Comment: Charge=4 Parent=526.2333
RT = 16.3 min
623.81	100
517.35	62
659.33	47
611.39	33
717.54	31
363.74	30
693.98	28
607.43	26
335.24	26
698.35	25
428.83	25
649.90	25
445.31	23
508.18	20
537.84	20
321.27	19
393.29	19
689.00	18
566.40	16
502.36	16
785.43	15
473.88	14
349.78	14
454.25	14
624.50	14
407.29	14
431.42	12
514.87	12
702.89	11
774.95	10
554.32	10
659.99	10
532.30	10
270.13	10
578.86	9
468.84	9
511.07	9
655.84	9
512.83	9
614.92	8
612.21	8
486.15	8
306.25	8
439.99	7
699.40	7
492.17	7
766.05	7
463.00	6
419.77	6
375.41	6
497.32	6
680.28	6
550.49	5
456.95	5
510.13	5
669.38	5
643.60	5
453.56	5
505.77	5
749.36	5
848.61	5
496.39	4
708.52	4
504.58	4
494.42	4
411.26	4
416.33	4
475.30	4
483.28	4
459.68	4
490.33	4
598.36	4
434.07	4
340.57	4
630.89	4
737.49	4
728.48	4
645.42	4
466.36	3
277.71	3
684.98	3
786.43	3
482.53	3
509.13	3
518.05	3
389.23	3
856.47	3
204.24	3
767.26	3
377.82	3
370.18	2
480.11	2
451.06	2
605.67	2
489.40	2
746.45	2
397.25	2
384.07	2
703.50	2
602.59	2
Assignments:
270.13,y3 +GGH
407.29,y4 +H
554.32,y5 +F
611.39,y6 +G
698.35,y7 +S
349.78,y7(2+)
785.43,y8 +S
393.29,y8(2+)
856.47,y9 +A
428.83,y9(2+)
486.15,y10(2+) +D
514.87,y11(2+) +G
578.86,y13(2+) +GA
607.43,y14(2+) +G
689.00,y15(2+) +Y
717.54,y16(2+) +G
475.30,b3 +[+229.1629]-GMG
532.30,b4 +G
669.38,b5 +H
335.24,b5(2+)
363.74,b6(2+) +G
445.31,b7(2+) +Y
473.88,b8(2+) +G
502.36,b9(2+) +G
537.84,b10(2+) +A
566.40,b11(2+) +G
623.81,b12(2+) +D
659.33,b13(2+) +A
702.89,b14(2+) +S
774.95,b16(2+) +SG
614.92,b12-18(2+)
693.98,b14-18(2+)
612.21,y6 iso1
699.40,y7 iso1
786.43,y8 iso1
Top candidate: [+229.1629]-GMGGHGYGGAGDASSGFHGGH
Match confidence: 99%
Formula: C85[13C]4H125N28[15N]O29S; Explained intensity: 61%; Bond coverage: 16 of 20; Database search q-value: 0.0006; Neutral mass: 2100.904 Da; Cleavage: one end was not made by the enzyme; Order not fixed by the main ion series: G1-G3, G19-H21

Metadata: The sample analysed here came from Homo sapiens. Sample conditions: run type: fraction series; strain: Jurkat; material: cells; health: T-cell acute lymphoblastic leukemia cell line; time: 4 hours; tmt channels: vehicle (DMSO) x3, ALV1 1 µM, ALV2 1 µM; fraction: 19. Proteolysis was carried out with trypsin. Fragmentation by CID; spectra measured on Orbitrap Fusion Lumos. The fragment scans are low resolution (about ±0.5 m/z).